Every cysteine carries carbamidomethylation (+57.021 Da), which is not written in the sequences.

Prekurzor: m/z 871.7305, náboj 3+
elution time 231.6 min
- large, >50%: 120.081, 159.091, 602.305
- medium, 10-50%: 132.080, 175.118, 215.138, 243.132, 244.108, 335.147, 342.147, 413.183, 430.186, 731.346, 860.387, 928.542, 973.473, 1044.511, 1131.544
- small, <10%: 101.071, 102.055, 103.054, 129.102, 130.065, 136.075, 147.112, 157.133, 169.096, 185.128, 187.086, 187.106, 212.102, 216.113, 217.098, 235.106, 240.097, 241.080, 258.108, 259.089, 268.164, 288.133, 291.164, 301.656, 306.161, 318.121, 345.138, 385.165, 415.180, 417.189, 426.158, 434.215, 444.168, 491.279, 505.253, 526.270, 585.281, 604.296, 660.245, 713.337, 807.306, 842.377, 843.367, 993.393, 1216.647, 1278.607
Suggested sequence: GWWFSEQEADVFSALEEPAVCR (prob. 99%)
PTMs: only the fixed ones
Mass error: +2.1 ppm
Share of listed intensity explained: 77%
Residues whose order the peaks leave open: G1-W2, F4-V11
Explained peaks: 101.071 Q immonium, 102.055 E immonium, 120.081 F immonium, 157.133 AL-CO internal, 159.091 W immonium, 169.096 PA internal, 175.118 y1+, 185.128 AL internal, 215.138 LE-CO internal, 216.113 a2+, 217.098 FS-H2O internal, 235.106 FS internal, 240.097 EQ-H2O internal, 241.080 EE-H2O internal, 243.132 LE internal, 244.108 b2+, 258.108 EQ internal, 259.089 EE internal, 268.164 PAV internal, 301.656 y5++, 318.121 y2-NH3+, 335.147 y2+, 345.138 SEQ internal, 415.180 EADV internal, 417.189 y3-NH3+, 430.186 b3+, 434.215 y3+, 444.168 QEAD internal, 505.253 y4+, 585.281 y5-NH3+, 602.305 y5+, 713.337 y6-H2O+, 731.346 y6+, 842.377 y7-H2O+, 843.367 y7-NH3+, 860.387 y7+, 973.473 y8+, 1044.511 y9+, 1131.544 y10+, 1278.607 y11+

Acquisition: The sample comes from Homo sapiens. Experimental condition: strain: ZR-75-1; material: cultured breast cancer cells; health: breast carcinoma cell line; method: label-free LC-MS/MS, Q Exactive. The protease here was trypsin. Fragmented using HCD.